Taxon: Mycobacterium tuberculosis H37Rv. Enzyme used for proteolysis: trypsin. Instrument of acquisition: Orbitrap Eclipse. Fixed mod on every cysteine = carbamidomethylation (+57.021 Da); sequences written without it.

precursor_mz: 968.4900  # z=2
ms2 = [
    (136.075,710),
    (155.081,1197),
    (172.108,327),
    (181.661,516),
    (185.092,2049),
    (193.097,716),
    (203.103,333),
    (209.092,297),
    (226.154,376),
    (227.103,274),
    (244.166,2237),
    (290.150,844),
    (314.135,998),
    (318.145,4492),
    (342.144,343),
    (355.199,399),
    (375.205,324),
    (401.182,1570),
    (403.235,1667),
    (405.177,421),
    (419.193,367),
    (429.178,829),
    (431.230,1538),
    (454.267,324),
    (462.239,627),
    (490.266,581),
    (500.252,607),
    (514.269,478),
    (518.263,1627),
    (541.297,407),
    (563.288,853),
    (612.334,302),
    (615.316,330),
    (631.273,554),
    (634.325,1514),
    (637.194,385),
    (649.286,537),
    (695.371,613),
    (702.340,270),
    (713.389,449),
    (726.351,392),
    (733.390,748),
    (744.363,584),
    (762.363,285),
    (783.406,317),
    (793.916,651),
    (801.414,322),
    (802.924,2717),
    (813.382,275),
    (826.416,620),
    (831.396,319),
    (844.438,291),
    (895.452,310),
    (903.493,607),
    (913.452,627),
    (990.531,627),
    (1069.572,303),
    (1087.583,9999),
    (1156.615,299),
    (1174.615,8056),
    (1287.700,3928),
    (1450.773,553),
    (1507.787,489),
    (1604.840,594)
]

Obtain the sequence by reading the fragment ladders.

The precursor, m/z 968.4900 with charge state 2+, has neutral mass 1934.965 Da.

From a start of water plus a proton (19.018), the y ions read from the C-terminal end:
y2 244.166: +225.148 = perhaps K + P (order unknown)
y3 375.205: +131.039 = M
y4 462.239: +87.034 = S
y5 563.288: +101.049 = T
y6 634.325: +71.037 = A
y7 733.390: +99.065 = V
y9 903.493: +170.103 = perhaps A + V, or G + L/I (order unknown)
y10 990.531: +87.038 = S
y11 1087.583: +97.052 = P
y12 1174.615: +87.032 = S
y13 1287.700: +113.085 = L/I
y14 1450.773: +163.073 = Y
y15 1507.787: +57.014 = G
y16 1604.840: +97.053 = P
MH+ minus the last y ion: 331.13 = a stretch that the mass alone does not identify

b fragments, read from the N-terminus, starting with one proton (1.007):
b2 203.103: +202.096 = perhaps A + M, or T + T (order unknown)
b(n) 649.286: +446.183 = a stretch that the mass alone does not identify
b(n) 762.363: +113.077 = L/I

Across the two ladders, b 203.103 to the complement of y 1604.840: 129.04 = E

That gives <202.096>EPGYLSPS<170.103>VATSM<225.148>; these steps do not settle the rest. Mass does not tell L from I, so L stands for either.

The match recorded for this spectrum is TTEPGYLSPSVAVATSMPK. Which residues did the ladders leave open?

TT accounts for the 202.096 gap (calc. 202.095).
VA accounts for the 170.103 gap (calc. 170.106).
PK accounts for the 225.148 gap (calc. 225.148).
Calculated mass 1934.966 Da; observed 1934.965 Da.

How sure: 99%
Annotation:
ion	m/z
immonium Y	136.075
PG internal	155.081
b(2)-H2O+	185.092
b(2)+	203.103
EP-H2O internal	209.092
y(2)-H2O+	226.154
EP internal	227.103
y(2)+	244.166
b(3)-H2O+	314.135
PGY internal	318.145
PSVA internal	355.199
y(3)+	375.205
PGYL internal	431.230
PSVAV internal	454.267
y(4)+	462.239
PGYLS internal	518.263
y(5)+	563.288
PGYLSP internal	615.316
b(6)-H2O+	631.273
y(6)+	634.325
b(6)+	649.286
y(7)+	733.390
b(7)-H2O+	744.363
b(7)+	762.363
y(16)-H2O++	793.916
y(16)++	802.924
b(8)-H2O+	831.396
y(9)+	903.493
y(10)+	990.531
y(11)-H2O+	1069.572
y(11)+	1087.583
y(12)-H2O+	1156.615
y(12)+	1174.615
y(13)+	1287.700
y(14)+	1450.773
y(15)+	1507.787
y(16)+	1604.840